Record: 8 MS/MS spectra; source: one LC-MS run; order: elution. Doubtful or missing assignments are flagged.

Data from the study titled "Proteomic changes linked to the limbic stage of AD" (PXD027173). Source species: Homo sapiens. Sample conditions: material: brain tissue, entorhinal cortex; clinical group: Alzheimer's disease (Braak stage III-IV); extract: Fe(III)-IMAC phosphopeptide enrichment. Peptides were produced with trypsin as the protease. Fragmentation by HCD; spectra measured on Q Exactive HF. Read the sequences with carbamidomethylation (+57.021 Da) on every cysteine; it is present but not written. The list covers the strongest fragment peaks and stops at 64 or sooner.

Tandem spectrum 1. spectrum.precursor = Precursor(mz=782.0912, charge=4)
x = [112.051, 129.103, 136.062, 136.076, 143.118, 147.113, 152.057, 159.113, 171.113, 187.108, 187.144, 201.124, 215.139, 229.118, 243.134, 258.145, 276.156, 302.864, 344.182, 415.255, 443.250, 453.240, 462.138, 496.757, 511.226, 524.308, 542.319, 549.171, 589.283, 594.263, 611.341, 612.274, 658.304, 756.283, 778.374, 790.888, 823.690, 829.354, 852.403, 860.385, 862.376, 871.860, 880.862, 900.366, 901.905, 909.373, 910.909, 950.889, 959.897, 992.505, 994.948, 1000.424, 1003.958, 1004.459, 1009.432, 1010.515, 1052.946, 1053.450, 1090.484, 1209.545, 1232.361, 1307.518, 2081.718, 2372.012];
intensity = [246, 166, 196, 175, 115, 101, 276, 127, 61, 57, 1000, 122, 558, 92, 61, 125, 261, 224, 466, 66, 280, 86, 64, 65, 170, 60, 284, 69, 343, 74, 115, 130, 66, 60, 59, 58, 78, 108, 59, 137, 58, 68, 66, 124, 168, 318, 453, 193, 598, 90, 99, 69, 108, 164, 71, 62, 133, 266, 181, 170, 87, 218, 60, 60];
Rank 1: TLEVVS(+79.97)PSQSVTGSAGHTPYYQS(+79.97)PTDEK - 0.80; else TLEVVSPS(+79.97)QSVTGSAGHTPYYQS(+79.97)PTDEK - 0.15
The site of the modification is ambiguous.
Measured neutral mass: 3124.336 Da
Annotated peaks (best match): 129.103 = y1-H2O; 136.076 = Imm-Y; 147.113 = y1; 159.113 = int. SV-CO; 187.108 = int. SV; 187.144 = a2; 201.124 = int. VT; 215.139 = b2; 229.118 = int. EV; 243.134 = int. LE; 258.145 = y2-H2O; 276.156 = y2; 344.182 = b3; 415.255 = a4; 443.250 = b4; 524.308 = b5-H2O; 542.319 = b5; 589.283 = y5; 611.341 = b6-H3PO4; 658.304 = y6-H3PO4; 756.283 = y6; 860.385 = y16-H3PO4(2+); 871.860 = y15-H2O(2+); 880.862 = y15(2+); 900.366 = y16-H2O(2+); 909.373 = y16(2+); 910.909 = y17-H3PO4(2+); 950.889 = y17-H2O(2+); 959.897 = y17(2+); 1000.424 = y18-H2O(2+); 1003.958 = y19-H3PO4(2+); 1004.459 = y19-H3PO4(2+) 13C; 1009.432 = y18(2+); 1010.515 = b10-H3PO4; 1052.946 = y19(2+); 1053.450 = y19(2+) 13C; 1090.484 = b10-H2O; 1209.545 = y10-H3PO4; 1307.518 = y10

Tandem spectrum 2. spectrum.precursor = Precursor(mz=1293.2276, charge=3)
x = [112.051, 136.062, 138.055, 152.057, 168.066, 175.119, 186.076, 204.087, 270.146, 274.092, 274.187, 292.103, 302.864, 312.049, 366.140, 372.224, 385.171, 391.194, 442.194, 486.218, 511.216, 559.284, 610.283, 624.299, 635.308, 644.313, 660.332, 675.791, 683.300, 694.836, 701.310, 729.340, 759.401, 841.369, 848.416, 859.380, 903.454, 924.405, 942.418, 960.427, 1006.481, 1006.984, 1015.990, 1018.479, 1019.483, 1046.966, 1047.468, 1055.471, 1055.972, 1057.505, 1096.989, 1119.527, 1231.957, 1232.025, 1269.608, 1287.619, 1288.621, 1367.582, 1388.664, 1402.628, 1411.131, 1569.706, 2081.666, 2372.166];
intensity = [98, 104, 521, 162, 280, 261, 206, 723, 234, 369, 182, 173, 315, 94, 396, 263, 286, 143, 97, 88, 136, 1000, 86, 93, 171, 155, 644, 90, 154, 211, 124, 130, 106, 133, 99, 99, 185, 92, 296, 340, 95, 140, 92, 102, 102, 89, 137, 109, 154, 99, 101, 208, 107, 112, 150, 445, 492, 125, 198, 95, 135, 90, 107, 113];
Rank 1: SATPATDGSATPATDGSVT(+79.97)PATDGS(+79.97)ITPATDGSVTPATDR - 0.55; else SATPATDGSATPATDGSVT(+79.97)PAT(+79.97)DGSITPATDGSVTPATDR - 0.25
The site of the modification is ambiguous.
Measured neutral mass: 3876.661 Da
Annotated peaks (best match): 175.119 = y1; 270.146 = int. ATP; 385.171 = int. PATD; 391.194 = y3; 442.194 = int. PATDG; 559.284 = y5; 635.308 = y13-H2O(2+); 644.313 = y13(2+); 660.332 = y6; 683.300 = b8-H2O; 694.836 = y14(2+); 701.310 = b8; 759.401 = y7; 841.369 = b10-H2O; 859.380 = b10; 903.454 = y9; 942.418 = b11-H2O; 960.427 = b11; 1006.481 = y21-H3PO4(2+); 1006.984 = y21-H3PO4(2+) 13C; 1018.479 = y10; 1019.483 = y10 13C; 1046.966 = y21-NH3(2+); 1047.468 = y21-NH3(2+) 13C; 1055.471 = y21(2+); 1055.972 = y21(2+) 13C; 1096.989 = y22-H3PO4(2+); 1119.527 = y11; 1269.608 = y13-H2O; 1287.619 = y13; 1288.621 = y13 13C; 1388.664 = y14; 1569.706 = b18-H2O

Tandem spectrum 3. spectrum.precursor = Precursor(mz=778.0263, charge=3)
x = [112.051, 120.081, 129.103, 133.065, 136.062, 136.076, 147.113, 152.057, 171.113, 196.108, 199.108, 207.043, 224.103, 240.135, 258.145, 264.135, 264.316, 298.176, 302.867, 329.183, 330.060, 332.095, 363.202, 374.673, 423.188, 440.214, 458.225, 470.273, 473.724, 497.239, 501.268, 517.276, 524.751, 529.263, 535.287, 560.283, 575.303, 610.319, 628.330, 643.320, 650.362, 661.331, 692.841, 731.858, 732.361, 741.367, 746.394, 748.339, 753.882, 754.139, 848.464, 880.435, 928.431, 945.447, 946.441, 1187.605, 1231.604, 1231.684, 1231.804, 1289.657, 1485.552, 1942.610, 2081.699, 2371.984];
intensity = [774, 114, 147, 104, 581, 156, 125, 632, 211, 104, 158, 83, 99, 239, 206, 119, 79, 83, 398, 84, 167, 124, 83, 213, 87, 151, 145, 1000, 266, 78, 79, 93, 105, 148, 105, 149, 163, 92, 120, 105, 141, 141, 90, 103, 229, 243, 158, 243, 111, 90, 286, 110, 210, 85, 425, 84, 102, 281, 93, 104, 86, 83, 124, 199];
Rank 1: GSLAEAVGSPPPAAT(+79.97)PTPT(+79.97)PPTR - 0.75; else GSLAEAVGS(+79.97)PPPAATPTPT(+79.97)PPTR - 0.15
The site of the modification is ambiguous.
Measured neutral mass: 2331.057 Da
Annotated peaks (best match): 240.135 = b3-H2O; 258.145 = b3; 329.183 = b4; 363.202 = int. PPPA; 374.673 = y6(2+); 440.214 = b5-H2O; 458.225 = b5; 470.273 = y4; 473.724 = y8(2+); 501.268 = a6; 529.263 = b6; 610.319 = b7-H2O; 628.330 = b7; 650.362 = y6-H3PO4; 731.858 = y14-H3PO4(2+); 748.339 = y6; 848.464 = y8-H3PO4; 928.431 = y8-H2O; 946.441 = y8; 1187.605 = b14-H2O

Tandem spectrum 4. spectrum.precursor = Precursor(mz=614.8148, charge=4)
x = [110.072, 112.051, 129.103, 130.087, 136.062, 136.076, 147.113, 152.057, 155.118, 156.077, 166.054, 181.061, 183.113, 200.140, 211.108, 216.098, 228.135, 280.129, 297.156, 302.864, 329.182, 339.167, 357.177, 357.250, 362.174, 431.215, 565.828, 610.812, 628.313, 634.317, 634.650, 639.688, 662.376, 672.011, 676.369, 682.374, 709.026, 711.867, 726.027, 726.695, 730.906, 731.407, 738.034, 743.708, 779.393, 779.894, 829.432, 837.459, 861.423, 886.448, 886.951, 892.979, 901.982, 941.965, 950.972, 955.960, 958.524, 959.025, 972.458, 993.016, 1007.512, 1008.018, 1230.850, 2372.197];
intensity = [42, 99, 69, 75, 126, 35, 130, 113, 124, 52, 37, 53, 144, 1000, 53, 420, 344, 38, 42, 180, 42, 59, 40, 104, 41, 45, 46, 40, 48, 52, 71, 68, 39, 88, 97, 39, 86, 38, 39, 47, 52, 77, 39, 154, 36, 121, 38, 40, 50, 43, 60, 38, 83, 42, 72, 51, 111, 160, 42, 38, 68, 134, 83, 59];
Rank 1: NLSQIENVHGYVLQSHIS(+79.97)PLK - 0.90; else NLSQIENVHGYVLQS(+79.97)HISPLK - 0.05
The site of the modification is ambiguous.
Theoretical neutral mass: 2455.2261 Da | Backbone bonds with an ion: 10 of 20 | Measured neutral mass: 2455.230 Da
Annotated peaks (best match): 110.072 = Imm-H; 129.103 = y1-H2O; 130.087 = y1-NH3; 136.076 = Imm-Y; 147.113 = y1; 200.140 = a2; 211.108 = b2-NH3; 216.098 = int. SQ; 228.135 = b2; 297.156 = b3-H2O; 329.182 = int. LSQ; 339.167 = int. IEN-H2O; 357.177 = int. IEN; 357.250 = y3; 431.215 = y7(2+); 628.313 = b11(2+); 634.317 = y16(3+); 634.650 = y16(3+) 13C; 662.376 = y12-H3PO4(2+); 672.011 = y17(3+); 730.906 = y13-H3PO4(2+); 731.407 = y13-H3PO4(2+) 13C; 743.708 = y19(3+); 779.894 = y13(2+); 829.432 = y14(2+); 837.459 = y15-H3PO4(2+); 861.423 = y7; 886.448 = y15(2+); 886.951 = y15(2+) 13C; 901.982 = y16-H3PO4(2+); 941.965 = y16-H2O(2+); 950.972 = y16(2+); 958.524 = y17-H3PO4(2+); 959.025 = y17-H3PO4(2+) 13C; 972.458 = y8-NH3; 1007.512 = y17(2+); 1008.018 = y17(2+) 13C

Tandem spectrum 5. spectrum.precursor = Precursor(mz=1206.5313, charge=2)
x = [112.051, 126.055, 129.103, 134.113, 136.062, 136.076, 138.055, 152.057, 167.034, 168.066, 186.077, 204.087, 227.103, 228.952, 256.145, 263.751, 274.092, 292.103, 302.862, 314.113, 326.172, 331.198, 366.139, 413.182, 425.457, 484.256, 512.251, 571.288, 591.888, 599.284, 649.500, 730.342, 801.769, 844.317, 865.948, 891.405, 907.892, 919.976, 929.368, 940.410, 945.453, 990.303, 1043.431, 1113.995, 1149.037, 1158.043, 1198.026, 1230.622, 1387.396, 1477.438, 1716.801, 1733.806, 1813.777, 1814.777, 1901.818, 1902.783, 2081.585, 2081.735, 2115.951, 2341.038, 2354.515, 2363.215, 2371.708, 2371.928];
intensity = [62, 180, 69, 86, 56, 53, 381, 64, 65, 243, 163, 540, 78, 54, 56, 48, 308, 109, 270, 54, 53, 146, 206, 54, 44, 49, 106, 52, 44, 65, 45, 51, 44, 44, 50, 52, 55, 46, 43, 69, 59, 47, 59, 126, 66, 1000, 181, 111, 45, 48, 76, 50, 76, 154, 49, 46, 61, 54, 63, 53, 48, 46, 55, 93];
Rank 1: WPEVSPEDTQSLSLSEES(+79.97)PSK - 0.75; else WPEVSPEDTQSLSLS(+79.97)EESPSK - 0.10
The site of the modification is ambiguous.
Measured neutral mass: 2411.048 Da
Annotated peaks (best match): 129.103 = y1-H2O; 256.145 = a2; 331.198 = y3; 413.182 = b3; 484.256 = a4; 512.251 = b4; 571.288 = a5; 599.284 = b5; 940.410 = b8; 945.453 = y9-H3PO4; 1043.431 = y9; 1198.026 = precursor-NH3(2+); 1813.777 = y16; 1814.777 = y16 13C

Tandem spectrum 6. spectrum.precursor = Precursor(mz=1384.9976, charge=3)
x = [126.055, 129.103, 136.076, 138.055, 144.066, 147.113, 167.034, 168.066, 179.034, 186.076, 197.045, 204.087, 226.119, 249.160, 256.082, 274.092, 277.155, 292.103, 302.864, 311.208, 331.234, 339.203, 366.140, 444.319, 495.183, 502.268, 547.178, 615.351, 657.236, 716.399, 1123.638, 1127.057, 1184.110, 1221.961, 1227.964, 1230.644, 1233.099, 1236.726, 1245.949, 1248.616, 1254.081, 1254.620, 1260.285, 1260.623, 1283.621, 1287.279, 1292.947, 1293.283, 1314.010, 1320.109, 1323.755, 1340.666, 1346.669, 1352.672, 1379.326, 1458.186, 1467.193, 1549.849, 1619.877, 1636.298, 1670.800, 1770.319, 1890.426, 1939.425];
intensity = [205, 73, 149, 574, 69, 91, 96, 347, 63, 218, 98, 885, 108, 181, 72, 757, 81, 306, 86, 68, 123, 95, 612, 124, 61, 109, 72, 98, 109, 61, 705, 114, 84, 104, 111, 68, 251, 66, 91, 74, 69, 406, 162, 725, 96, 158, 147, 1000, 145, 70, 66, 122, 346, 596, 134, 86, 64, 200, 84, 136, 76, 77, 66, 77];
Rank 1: YLPGAITS(+79.97)PDEHILTPDSSFSKS(+79.97)PESLPGPALEDIAIK - 0.55; else YLPGAITS(+79.97)PDEHILTPDSSFS(+79.97)KSPESLPGPALEDIAIK - 0.10; else YLPGAITS(+79.97)PDEHILTPDSS(+79.97)FSKSPESLPGPALEDIAIK - 0.10; else YLPGAITS(+79.97)PDEHILTPDS(+79.97)SFSKSPESLPGPALEDIAIK - 0.10
The site of the modification is ambiguous.
Measured neutral mass: 4151.971 Da
Annotated peaks (best match): 129.103 = y1-H2O; 136.076 = Imm-Y; 147.113 = y1; 226.119 = int. PGA; 249.160 = a2; 277.155 = b2; 331.234 = y3; 339.203 = int. LPGA; 444.319 = y4; 502.268 = b5; 615.351 = b6; 716.399 = b7; 1123.638 = y11; 1127.057 = y21(2+); 1184.110 = y23-H3PO4(2+); 1233.099 = y23(2+); 1236.726 = y12; 1283.621 = y24(2+); 1292.947 = y36(3+); 1323.755 = y13; 1379.326 = precursor-NH3(3+); 1549.849 = y15; 1670.800 = b15-H2O

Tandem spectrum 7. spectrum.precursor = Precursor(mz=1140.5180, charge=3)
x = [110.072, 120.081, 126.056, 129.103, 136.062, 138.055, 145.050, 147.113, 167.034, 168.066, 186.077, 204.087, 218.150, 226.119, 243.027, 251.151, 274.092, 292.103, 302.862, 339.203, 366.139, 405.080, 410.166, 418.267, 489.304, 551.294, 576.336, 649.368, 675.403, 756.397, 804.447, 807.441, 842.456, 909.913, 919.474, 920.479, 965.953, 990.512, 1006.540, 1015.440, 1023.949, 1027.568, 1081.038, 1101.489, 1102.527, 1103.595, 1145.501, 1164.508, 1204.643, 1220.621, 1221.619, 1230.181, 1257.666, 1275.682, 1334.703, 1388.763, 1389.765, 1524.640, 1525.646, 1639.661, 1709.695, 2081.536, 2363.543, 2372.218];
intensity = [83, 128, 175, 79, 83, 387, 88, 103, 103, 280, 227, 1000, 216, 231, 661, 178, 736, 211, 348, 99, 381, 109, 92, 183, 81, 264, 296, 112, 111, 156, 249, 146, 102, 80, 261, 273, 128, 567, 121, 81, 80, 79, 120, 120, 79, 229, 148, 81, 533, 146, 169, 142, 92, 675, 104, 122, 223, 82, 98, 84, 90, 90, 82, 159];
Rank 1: HLSNVS(+79.97)STGSIDM(+15.99)VDS(+79.97)PQLATLADEVSASLAK - 0.35; else HLSNVSS(+79.97)TGSIDM(+15.99)VDS(+79.97)PQLATLADEVSASLAK - 0.30; else HLSNVSST(+79.97)GSIDM(+15.99)VDS(+79.97)PQLATLADEVSASLAK - 0.15; else HLSNVSSTGS(+79.97)IDM(+15.99)VDS(+79.97)PQLATLADEVSASLAK - 0.10
The site of the modification is ambiguous.
Measured neutral mass: 3418.532 Da
Annotated peaks (best match): 110.072 = Imm-H; 129.103 = y1-H2O; 147.113 = y1; 218.150 = y2; 251.151 = b2; 339.203 = int. PQL; 418.267 = y4; 489.304 = y5; 551.294 = b5; 576.336 = y6; 675.403 = y7; 804.447 = y8; 807.441 = y16(2+); 919.474 = y9; 920.479 = y9 13C; 990.512 = y10; 1023.949 = b19-H3PO4(2+); 1103.595 = y11; 1145.501 = b11-H2O; 1204.643 = y12; 1257.666 = y13-H2O; 1275.682 = y13; 1388.763 = y14; 1524.640 = b14; 1525.646 = b14 13C; 1639.661 = b15

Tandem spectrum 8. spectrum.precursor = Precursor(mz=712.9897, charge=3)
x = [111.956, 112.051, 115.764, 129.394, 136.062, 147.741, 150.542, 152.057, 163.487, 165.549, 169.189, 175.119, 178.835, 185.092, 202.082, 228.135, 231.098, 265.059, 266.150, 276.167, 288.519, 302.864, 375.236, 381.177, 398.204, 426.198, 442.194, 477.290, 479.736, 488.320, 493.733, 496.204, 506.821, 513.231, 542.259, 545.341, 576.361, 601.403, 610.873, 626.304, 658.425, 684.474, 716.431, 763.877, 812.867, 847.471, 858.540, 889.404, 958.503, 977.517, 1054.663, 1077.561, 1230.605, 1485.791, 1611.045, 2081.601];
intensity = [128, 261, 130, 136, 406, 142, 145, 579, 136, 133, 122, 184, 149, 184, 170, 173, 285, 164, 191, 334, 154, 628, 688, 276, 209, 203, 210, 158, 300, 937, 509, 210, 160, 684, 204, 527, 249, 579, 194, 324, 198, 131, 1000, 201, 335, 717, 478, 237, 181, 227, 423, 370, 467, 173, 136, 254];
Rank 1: (-17.03)-QSLNSPS(+79.97)PGETEMDLLVTR - 0.98
Theoretical neutral mass: 2135.9446 Da | Backbone bonds with an ion: 10 of 18 | Measured neutral mass: 2135.947 Da
Annotated peaks: 175.119 = y1; 276.167 = y2; 375.236 = y3; 398.204 = a4; 426.198 = b4; 488.320 = y4; 496.204 = b5-NH3; 513.231 = b5; 601.403 = y5; 716.431 = y6; 763.877 = y14-H3PO4(2+); 812.867 = y14(2+); 847.471 = y7; 958.503 = y8-H2O; 1077.561 = y9